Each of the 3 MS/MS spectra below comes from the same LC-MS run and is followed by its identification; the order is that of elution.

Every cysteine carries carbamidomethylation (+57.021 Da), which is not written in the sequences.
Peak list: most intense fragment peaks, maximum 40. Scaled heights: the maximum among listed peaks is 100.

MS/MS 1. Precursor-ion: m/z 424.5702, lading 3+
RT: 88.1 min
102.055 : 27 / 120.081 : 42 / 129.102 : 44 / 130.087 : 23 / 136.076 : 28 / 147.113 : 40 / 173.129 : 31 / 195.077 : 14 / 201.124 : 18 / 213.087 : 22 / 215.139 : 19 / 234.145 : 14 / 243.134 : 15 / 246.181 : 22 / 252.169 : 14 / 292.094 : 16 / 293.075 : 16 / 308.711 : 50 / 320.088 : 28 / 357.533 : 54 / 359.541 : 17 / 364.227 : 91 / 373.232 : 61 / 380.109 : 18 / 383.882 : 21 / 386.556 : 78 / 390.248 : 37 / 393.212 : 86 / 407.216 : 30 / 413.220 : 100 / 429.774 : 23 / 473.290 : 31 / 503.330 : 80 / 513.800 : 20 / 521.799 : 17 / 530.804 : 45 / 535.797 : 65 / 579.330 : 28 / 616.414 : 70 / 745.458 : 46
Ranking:
1. NPDSLELIRSK (almost certain)
Ion assignments:
102.055 : 27 "E immonium" / 120.081 : 42 "unassigned" / 129.102 : 44 "y1-H2O" / 130.087 : 23 "y1-NH3" / 136.076 : 28 "unassigned" / 147.113 : 40 "y1" / 173.129 : 31 "internal SL-CO" / 195.077 : 14 "b2-NH3" / 201.124 : 18 "internal SL" / 213.087 : 22 "internal PD" / 215.139 : 19 "internal LE-CO" / 234.145 : 14 "y2" / 243.134 : 15 "internal LE" / 246.181 : 22 "unassigned" / 252.169 : 14 "y4 2+" / 292.094 : 16 "unassigned" / 293.075 : 16 "unassigned" / 308.711 : 50 "y5 2+" / 320.088 : 28 "unassigned" / 357.533 : 54 "unassigned" / 359.541 : 17 "unassigned" / 364.227 : 91 "y6-H2O 2+" / 373.232 : 61 "y6 2+" / 380.109 : 18 "unassigned" / 383.882 : 21 "unassigned" / 386.556 : 78 "y10 3+" / 390.248 : 37 "y3" / 393.212 : 86 "unassigned" / 407.216 : 30 "unassigned" / 413.220 : 100 "unassigned" / 429.774 : 23 "y7 2+" / 473.290 : 31 "y8 2+" / 503.330 : 80 "y4" / 513.800 : 20 "unassigned" / 521.799 : 17 "y9-H2O 2+" / 530.804 : 45 "y9 2+" / 535.797 : 65 "unassigned" / 579.330 : 28 "y10 2+" / 616.414 : 70 "y5" / 745.458 : 46 "y6"

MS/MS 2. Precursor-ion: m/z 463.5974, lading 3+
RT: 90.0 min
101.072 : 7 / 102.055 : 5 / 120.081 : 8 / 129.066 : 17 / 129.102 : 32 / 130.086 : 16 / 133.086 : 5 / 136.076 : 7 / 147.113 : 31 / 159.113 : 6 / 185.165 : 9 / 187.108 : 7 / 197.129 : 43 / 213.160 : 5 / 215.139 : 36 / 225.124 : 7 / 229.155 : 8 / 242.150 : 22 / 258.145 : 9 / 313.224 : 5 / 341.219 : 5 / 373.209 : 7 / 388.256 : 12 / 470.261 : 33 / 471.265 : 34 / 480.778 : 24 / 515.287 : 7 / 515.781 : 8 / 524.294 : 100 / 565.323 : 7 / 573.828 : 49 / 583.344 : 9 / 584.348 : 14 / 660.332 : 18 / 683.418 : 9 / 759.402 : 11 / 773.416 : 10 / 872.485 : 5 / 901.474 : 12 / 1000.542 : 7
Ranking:
1. EIVSSTRLDLQK (almost certain)
Ion assignments:
101.072 : 7 "Q immonium" / 102.055 : 5 "a1" / 120.081 : 8 "unassigned" / 129.066 : 17 "unassigned" / 129.102 : 32 "y1-H2O" / 130.086 : 16 "y1-NH3" / 133.086 : 5 "unassigned" / 136.076 : 7 "unassigned" / 147.113 : 31 "y1" / 159.113 : 6 "internal VS-CO" / 185.165 : 9 "internal IV-CO" / 187.108 : 7 "internal VS" / 197.129 : 43 "unassigned" / 213.160 : 5 "internal IV" / 215.139 : 36 "a2" / 225.124 : 7 "b2-H2O" / 229.155 : 8 "unassigned" / 242.150 : 22 "unassigned" / 258.145 : 9 "y2-NH3" / 313.224 : 5 "unassigned" / 341.219 : 5 "unassigned" / 373.209 : 7 "unassigned" / 388.256 : 12 "y3" / 470.261 : 33 "unassigned" / 471.265 : 34 "unassigned" / 480.778 : 24 "y8 2+" / 515.287 : 7 "y9-H2O 2+" / 515.781 : 8 "y9-NH3 2+" / 524.294 : 100 "y9 2+" / 565.323 : 7 "unassigned" / 573.828 : 49 "y10 2+" / 583.344 : 9 "unassigned" / 584.348 : 14 "unassigned" / 660.332 : 18 "unassigned" / 683.418 : 9 "unassigned" / 759.402 : 11 "unassigned" / 773.416 : 10 "b7" / 872.485 : 5 "unassigned" / 901.474 : 12 "unassigned" / 1000.542 : 7 "unassigned"
Another precursor seems to contribute: AGLVIPPEK (2+), giving b2 129.066, b3 242.150, b4 341.219, y3 373.209, y4 470.261, y5 583.344

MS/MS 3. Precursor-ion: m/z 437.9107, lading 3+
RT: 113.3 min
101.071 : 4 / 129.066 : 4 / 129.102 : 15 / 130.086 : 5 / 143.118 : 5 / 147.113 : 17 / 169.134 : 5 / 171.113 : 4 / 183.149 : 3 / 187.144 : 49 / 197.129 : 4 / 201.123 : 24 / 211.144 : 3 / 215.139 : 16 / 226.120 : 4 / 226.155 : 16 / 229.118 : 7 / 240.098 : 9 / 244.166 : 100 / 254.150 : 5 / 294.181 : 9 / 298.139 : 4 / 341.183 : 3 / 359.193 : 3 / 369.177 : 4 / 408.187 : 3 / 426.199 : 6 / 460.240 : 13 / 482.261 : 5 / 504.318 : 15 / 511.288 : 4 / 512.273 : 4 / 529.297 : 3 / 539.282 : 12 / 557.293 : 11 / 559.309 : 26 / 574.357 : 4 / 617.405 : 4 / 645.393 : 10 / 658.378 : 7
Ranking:
1. TLLGDGPVVTDPK (almost certain)
Ion assignments:
101.071 : 4 "unassigned" / 129.066 : 4 "unassigned" / 129.102 : 15 "y1-H2O" / 130.086 : 5 "y1-NH3" / 143.118 : 5 "internal LG-CO" / 147.113 : 17 "y1" / 169.134 : 5 "unassigned" / 171.113 : 4 "internal LG" / 183.149 : 3 "unassigned" / 187.144 : 49 "a2" / 197.129 : 4 "b2-H2O" / 201.123 : 24 "internal VT" / 211.144 : 3 "unassigned" / 215.139 : 16 "b2" / 226.120 : 4 "unassigned" / 226.155 : 16 "y2-H2O" / 229.118 : 7 "unassigned" / 240.098 : 9 "unassigned" / 244.166 : 100 "y2" / 254.150 : 5 "internal GPV" / 294.181 : 9 "unassigned" / 298.139 : 4 "unassigned" / 341.183 : 3 "y3-H2O" / 359.193 : 3 "y3" / 369.177 : 4 "internal DGPV" / 408.187 : 3 "unassigned" / 426.199 : 6 "unassigned" / 460.240 : 13 "y4" / 482.261 : 5 "b5-H2O" / 504.318 : 15 "unassigned" / 511.288 : 4 "unassigned" / 512.273 : 4 "internal PVVTD" / 529.297 : 3 "a6" / 539.282 : 12 "b6-H2O" / 557.293 : 11 "b6" / 559.309 : 26 "y5" / 574.357 : 4 "unassigned" / 617.405 : 4 "unassigned" / 645.393 : 10 "unassigned" / 658.378 : 7 "y6"

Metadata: Organism(s): Homo sapiens. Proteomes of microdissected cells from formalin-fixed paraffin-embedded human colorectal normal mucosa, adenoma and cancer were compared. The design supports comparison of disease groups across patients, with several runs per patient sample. The sample: material: colorectal tissue, microdissected cells (FFPE); clinical group: adenoma. Digestion enzyme: trypsin. The method of fragmentation was HCD.